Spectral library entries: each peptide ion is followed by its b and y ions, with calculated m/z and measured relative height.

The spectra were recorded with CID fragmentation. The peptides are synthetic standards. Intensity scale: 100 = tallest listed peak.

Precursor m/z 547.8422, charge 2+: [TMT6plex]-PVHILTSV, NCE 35
mz = 205.118; RelativeIntensity = 6; id = y2
mz = 306.166; RelativeIntensity = 11; id = y3
mz = 338.721; RelativeIntensity = 59; id = b4++
mz = 395.263; RelativeIntensity = 72; id = b5++
mz = 419.250; RelativeIntensity = 8; id = y4
mz = 426.291; RelativeIntensity = 8; id = b2
mz = 445.787; RelativeIntensity = 100; id = b6++
mz = 489.303; RelativeIntensity = 38; id = b7++
mz = 532.334; RelativeIntensity = 8; id = y5
mz = 563.350; RelativeIntensity = 30; id = b3
mz = 669.393; RelativeIntensity = 3; id = y6
mz = 676.434; RelativeIntensity = 39; id = b4
mz = 789.518; RelativeIntensity = 54; id = b5
mz = 890.566; RelativeIntensity = 5; id = b6

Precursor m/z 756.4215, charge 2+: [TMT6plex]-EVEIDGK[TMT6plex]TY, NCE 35
mz = 359.213; RelativeIntensity = 21; id = b1
mz = 458.281; RelativeIntensity = 12; id = b2
mz = 577.319; RelativeIntensity = 1; id = y8++
mz = 587.324; RelativeIntensity = 40; id = b3
mz = 615.361; RelativeIntensity = 47; id = b7++
mz = 640.387; RelativeIntensity = 3; id = y3
mz = 665.885; RelativeIntensity = 33; id = b8++
mz = 697.408; RelativeIntensity = 100; id = y4
mz = 700.408; RelativeIntensity = 14; id = b4
mz = 812.435; RelativeIntensity = 17; id = y5
mz = 815.435; RelativeIntensity = 96; id = b5
mz = 872.456; RelativeIntensity = 3; id = b6
mz = 925.519; RelativeIntensity = 18; id = y6
mz = 1054.562; RelativeIntensity = 14; id = y7
mz = 1153.630; RelativeIntensity = 17; id = y8

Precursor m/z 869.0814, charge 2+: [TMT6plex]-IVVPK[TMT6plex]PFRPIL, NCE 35
mz = 342.239; RelativeIntensity = 3; id = y3
mz = 343.254; RelativeIntensity = 27; id = b1
mz = 442.323; RelativeIntensity = 43; id = b2
mz = 498.340; RelativeIntensity = 4; id = y4
mz = 541.391; RelativeIntensity = 37; id = b3
mz = 598.889; RelativeIntensity = 20; id = y8++
mz = 620.415; RelativeIntensity = 3; id = b7++
mz = 648.424; RelativeIntensity = 10; id = y9++
mz = 698.466; RelativeIntensity = 27; id = b8++
mz = 742.461; RelativeIntensity = 15; id = y6
mz = 746.992; RelativeIntensity = 2; id = b9++
mz = 803.534; RelativeIntensity = 18; id = b10++
mz = 995.702; RelativeIntensity = 9; id = b5
mz = 1099.719; RelativeIntensity = 4; id = y7
mz = 1196.772; RelativeIntensity = 100; id = y8
mz = 1239.823; RelativeIntensity = 2; id = b7
mz = 1295.840; RelativeIntensity = 28; id = y9
mz = 1394.909; RelativeIntensity = 30; id = y10
mz = 1395.924; RelativeIntensity = 18; id = b8

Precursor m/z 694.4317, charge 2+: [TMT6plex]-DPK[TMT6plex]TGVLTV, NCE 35
mz = 345.197; RelativeIntensity = 61; id = b1
mz = 442.250; RelativeIntensity = 1; id = b2
mz = 450.781; RelativeIntensity = 6; id = b4++
mz = 479.292; RelativeIntensity = 25; id = b5++
mz = 488.308; RelativeIntensity = 1; id = y5
mz = 522.337; RelativeIntensity = 2; id = y8++
mz = 528.826; RelativeIntensity = 100; id = b6++
mz = 585.368; RelativeIntensity = 82; id = b7++
mz = 635.892; RelativeIntensity = 78; id = b8++
mz = 799.508; RelativeIntensity = 3; id = b3
mz = 900.555; RelativeIntensity = 2; id = b4
mz = 946.613; RelativeIntensity = 1; id = y7
mz = 957.577; RelativeIntensity = 1; id = b5
mz = 1043.666; RelativeIntensity = 74; id = y8
mz = 1056.645; RelativeIntensity = 5; id = b6
mz = 1169.729; RelativeIntensity = 2; id = b7